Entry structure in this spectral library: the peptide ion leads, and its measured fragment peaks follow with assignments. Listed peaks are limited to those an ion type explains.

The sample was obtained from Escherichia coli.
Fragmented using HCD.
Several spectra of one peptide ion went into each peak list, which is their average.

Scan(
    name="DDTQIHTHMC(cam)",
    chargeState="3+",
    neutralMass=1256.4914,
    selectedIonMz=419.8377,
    ms2={88.040: (72, "a1"), 101.071: (13, "Q immonium"), 104.053: (59, "M immonium"), 110.072: (65, "H immonium"), 133.043: (29, "C(cam) immonium"), 179.048: (100, "y1"), 203.066: (36, "a2"), 231.061: (18, "b2"), 310.088: (32, "y2"), 447.147: (15, "y3"), 548.194: (16, "y4"), 685.254: (24, "y5"), 798.340: (13, "y6")}
)
Assignment confidence: near certain, 99%

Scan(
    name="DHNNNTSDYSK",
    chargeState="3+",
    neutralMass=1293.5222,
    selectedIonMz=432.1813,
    ms2={110.072: (28, "H immonium"), 129.102: (56, "y1-H2O"), 130.087: (34, "y1-NH3"), 136.076: (100, "Y immonium"), 147.113: (50, "y1"), 199.108: (6, "y3++"), 203.066: (6, "internal-SD"), 216.135: (20, "y2-H2O"), 225.098: (12, "a2"), 229.093: (5, "internal-NN"), 234.145: (84, "y2"), 235.083: (6, "b2-H2O"), 251.103: (18, "internal-YS"), 253.093: (81, "b2"), 279.094: (5, "internal-DY"), 289.602: (7, "b5-NH3++"), 339.634: (5, "b6-H2O++"), 348.639: (6, "b6++"), 349.125: (9, "b3-H2O"), 367.136: (27, "b3"), 379.198: (5, "y3-H2O"), 397.208: (57, "y3"), 453.186: (7, "a4"), 463.169: (8, "b4-H2O"), 464.153: (5, "b4-NH3"), 480.195: (7, "internal-HNNN"), 481.179: (36, "b4"), 512.235: (48, "y4"), 578.195: (11, "b5-NH3"), 581.257: (6, "y5-H2O"), 595.222: (24, "b5"), 599.268: (77, "y5"), 700.314: (12, "y6")}
)
Assignment confidence: near certain, 99%

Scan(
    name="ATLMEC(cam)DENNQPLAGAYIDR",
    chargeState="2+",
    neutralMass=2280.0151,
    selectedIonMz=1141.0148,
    ms2={173.092: (2, "b2"), 175.119: (27, "y1"), 215.138: (2, "internal-TL"), 245.131: (3, "internal-LM"), 261.090: (7, "internal-ME"), 268.165: (37, "b3-H2O"), 276.064: (3, "internal-C(cam)D"), 286.176: (9, "b3"), 290.146: (14, "y2"), 374.172: (2, "internal-LME"), 403.229: (18, "y3"), 417.215: (6, "b4"), 421.121: (2, "internal-MEC(cam)"), 528.248: (2, "b5-H2O"), 536.146: (6, "internal-MEC(cam)D"), 546.257: (7, "b5"), 566.293: (22, "y4"), 637.329: (8, "y5"), 694.350: (51, "y6"), 765.387: (33, "y7"), 821.316: (2, "b7"), 878.471: (5, "y8"), 950.355: (3, "b8"), 975.525: (100, "y9"), 1064.408: (3, "b9"), 1086.556: (8, "y10-NH3"), 1103.582: (13, "y10"), 1161.422: (3, "b10-NH3"), 1178.450: (3, "b10"), 1217.625: (11, "y11"), 1289.471: (4, "b11-NH3"), 1306.503: (6, "b11"), 1314.632: (2, "y12-NH3"), 1331.672: (14, "y12"), 1460.707: (6, "y13"), 1558.720: (2, "y14-NH3"), 1575.728: (10, "y14"), 1735.771: (14, "y15"), 1847.767: (2, "y16-NH3"), 1864.813: (12, "y16"), 1995.836: (2, "y17")}
)
Assignment confidence: near certain, 99%

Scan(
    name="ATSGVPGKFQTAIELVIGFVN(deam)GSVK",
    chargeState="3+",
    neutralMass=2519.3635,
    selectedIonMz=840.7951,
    ms2={173.092: (8, "b2"), 283.177: (11, "internal-PGK"), 299.136: (12, "b4-H2O"), 317.146: (14, "b4"), 388.220: (27, "a5"), 389.216: (14, "a5 isotope"), 390.236: (28, "y4"), 398.204: (29, "b5-H2O"), 416.214: (47, "b5"), 505.264: (51, "y5"), 564.298: (8, "b12-H2O++"), 573.302: (12, "b12++"), 604.331: (21, "y6"), 629.845: (9, "b13++"), 694.365: (26, "b14++"), 750.908: (8, "b15++"), 751.401: (35, "y7"), 808.421: (100, "y8"), 885.495: (14, "b18++"), 921.505: (70, "y9"), 1020.574: (27, "y10"), 1053.086: (8, "y20++"), 1074.552: (11, "b11"), 1133.663: (11, "y11"), 1145.595: (12, "b12"), 1262.701: (11, "y12"), 1387.724: (10, "b14")}
)
Assignment confidence: near certain, 99%